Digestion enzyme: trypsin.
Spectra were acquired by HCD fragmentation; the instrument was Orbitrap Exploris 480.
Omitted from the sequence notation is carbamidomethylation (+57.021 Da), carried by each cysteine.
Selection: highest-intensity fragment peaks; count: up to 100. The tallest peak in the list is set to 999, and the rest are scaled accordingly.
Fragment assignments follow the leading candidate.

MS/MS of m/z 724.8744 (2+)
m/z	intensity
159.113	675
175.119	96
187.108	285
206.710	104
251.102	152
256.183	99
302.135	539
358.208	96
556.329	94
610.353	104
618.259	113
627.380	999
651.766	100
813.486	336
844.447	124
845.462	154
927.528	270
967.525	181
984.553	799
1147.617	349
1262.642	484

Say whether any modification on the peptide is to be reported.
No reportable modification.

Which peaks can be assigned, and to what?
y5 627.380, y9 984.553, a2 159.113, b3 302.135, y11 1262.642, y10 1147.617, y7 813.486, b2 187.108, y8 927.528, y9-NH3 967.525, b6-H2O 618.259, y5-NH3 610.353, y1 175.119

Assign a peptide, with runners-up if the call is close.
SVDYGNSVPELLR (99%)

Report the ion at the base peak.
For m/z 627.380, the assignment is y5: the last 5 residues (PELLR), charge 1+.

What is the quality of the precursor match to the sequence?
That is an error of +2.4 ppm, since the calculated m/z is 724.8726.